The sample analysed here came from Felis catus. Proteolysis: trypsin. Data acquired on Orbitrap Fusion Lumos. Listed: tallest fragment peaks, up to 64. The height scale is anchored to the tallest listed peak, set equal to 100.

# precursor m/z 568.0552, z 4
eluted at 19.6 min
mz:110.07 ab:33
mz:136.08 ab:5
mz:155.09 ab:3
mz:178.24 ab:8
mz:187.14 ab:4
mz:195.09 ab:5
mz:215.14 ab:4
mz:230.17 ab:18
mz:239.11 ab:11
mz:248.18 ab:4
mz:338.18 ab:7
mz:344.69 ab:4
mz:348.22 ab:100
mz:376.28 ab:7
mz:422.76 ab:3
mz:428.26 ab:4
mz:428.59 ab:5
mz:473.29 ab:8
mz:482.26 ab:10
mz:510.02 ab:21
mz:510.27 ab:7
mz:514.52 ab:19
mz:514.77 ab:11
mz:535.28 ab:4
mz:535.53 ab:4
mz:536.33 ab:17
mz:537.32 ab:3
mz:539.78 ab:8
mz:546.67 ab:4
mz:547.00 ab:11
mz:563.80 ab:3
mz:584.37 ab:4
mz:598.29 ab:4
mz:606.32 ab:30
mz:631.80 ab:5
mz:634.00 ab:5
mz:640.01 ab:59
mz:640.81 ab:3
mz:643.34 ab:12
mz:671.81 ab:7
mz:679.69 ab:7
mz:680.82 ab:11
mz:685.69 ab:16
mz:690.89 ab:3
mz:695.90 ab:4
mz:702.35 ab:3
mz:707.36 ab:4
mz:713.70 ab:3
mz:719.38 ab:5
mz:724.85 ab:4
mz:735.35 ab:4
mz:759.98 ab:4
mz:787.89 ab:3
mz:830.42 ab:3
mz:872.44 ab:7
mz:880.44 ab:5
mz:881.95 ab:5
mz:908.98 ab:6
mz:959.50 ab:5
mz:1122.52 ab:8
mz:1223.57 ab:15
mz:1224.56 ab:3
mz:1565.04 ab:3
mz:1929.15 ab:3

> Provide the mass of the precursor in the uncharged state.
That works out to 2268.192 Da: (m/z − 1.00728) × 4.

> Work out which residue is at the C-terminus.
Lysine, K.

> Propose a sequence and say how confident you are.
ITHTGQAYDDK(tmt)DYRK(tmt)
Posterior probability: 99%

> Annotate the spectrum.
y1: 376.28
y3^2+: 348.22
y5^2+: 584.37
y6^3+: 428.26
y11^2+: 908.98
y11^3+: 606.32
y12^2+: 959.50
y12^3+: 640.01
y13^3+: 685.69
y13^4+: 514.52
y14^3+: 719.38
y14^4+: 539.78
b2: 215.14
b5: 510.27
b12^2+: 787.89
y7-17^2+: 690.89
a2: 187.14
precursor-17^4+: 563.80
internal-TH: 239.11
internal-DK(tmt): 473.29
Imm-H: 110.07
Imm-Y: 136.08
intact tag: 230.17
y6^3+ 13C: 428.59
y13^4+ 13C: 514.77